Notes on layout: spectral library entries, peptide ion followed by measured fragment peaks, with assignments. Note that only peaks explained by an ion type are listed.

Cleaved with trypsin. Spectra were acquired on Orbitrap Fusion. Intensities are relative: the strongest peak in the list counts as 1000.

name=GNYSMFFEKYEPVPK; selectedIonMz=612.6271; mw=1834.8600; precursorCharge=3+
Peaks
147.112:209 y1;
155.044:211 b2-NH3;
172.071:234 b2;
197.128:96 int PV;
226.154:206 y2-H2O;
244.165:1000 y2;
405.136:91 b4-NH3;
440.285:245 y4;
495.267:60 y8++;
568.798:145 y9++;
642.338:318 y10++;
707.857:367 y11++;
732.391:147 y6;
751.373:643 y12++;
832.906:338 y13++;
860.485:97 y7;
989.533:151 y8;
1136.601:113 y9;
1283.666:84 y10
//
Match probability: 99%

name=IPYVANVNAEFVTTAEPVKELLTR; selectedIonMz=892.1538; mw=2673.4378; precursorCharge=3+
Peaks
183.148:103 a2;
211.144:130 b2;
233.128:150 int PY-CO;
261.123:254 int PY;
360.192:199 int PYV;
374.208:167 b3;
431.230:131 int PYVA;
445.280:111 a4;
473.276:127 b4;
478.299:99 y8++;
544.314:73 b5;
628.864:81 y11++;
644.336:97 int PYVANV;
679.389:128 y12++;
757.426:80 b7;
759.477:66 y6;
854.458:442 y23+++;
854.794:1000 y23+++ isotope;
902.497:88 y16++;
942.506:73 b9;
955.595:538 y8;
959.519:417 y17++;
960.020:566 y17++ isotope;
1009.050:197 y18++;
1066.078:329 y19++;
1071.551:179 b10;
1084.639:211 y9;
1101.594:744 y20++;
1151.129:380 y21++;
1155.670:171 y10;
1218.624:109 b11;
1232.662:304 y22++;
1256.715:155 y11;
1281.185:76 y23++;
1357.768:286 y12;
1456.843:86 y13
//
Match probability: 99%

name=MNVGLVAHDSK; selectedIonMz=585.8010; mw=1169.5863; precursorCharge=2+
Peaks
110.070:348 imm(H);
129.101:935 y1-H2O;
130.086:112 y1-NH3;
147.112:161 y1;
234.144:126 y2;
246.089:481 b2;
463.263:1000 y9++;
557.266:164 y5;
656.332:176 y6;
826.433:385 y8;
925.505:249 y9
//
Match probability: 99%

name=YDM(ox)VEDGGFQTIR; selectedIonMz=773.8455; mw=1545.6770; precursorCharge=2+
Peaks
136.075:151 imm(Y);
175.118:145 y1;
219.115:131 int M(ox)V-CO;
247.110:68 int M(ox)V;
251.100:29 a2;
263.069:126 int DM(ox);
279.097:96 b2;
288.203:115 y2;
362.136:131 b3-CH4SO;
376.155:47 int M(ox)VE;
389.250:124 y3;
408.125:36 b3-H2O;
426.132:584 b3;
491.180:68 int DM(ox)VE;
497.206:106 a4;
517.309:133 y4;
525.201:79 b4;
590.247:74 b5-CH4SO;
602.802:51 y11-CH4SO++;
625.794:50 y11-H2O++;
634.798:72 y11++;
654.251:32 b5;
664.376:63 y5;
705.268:28 b6-CH4SO;
721.389:147 y6;
741.847:165 precursor-CH4SO++;
769.261:34 b6;
778.420:599 y7;
893.446:731 y8;
1004.479:120 y9-H2O;
1022.488:1000 y9;
1121.556:456 y10;
1268.601:39 y11
//
Match probability: 99%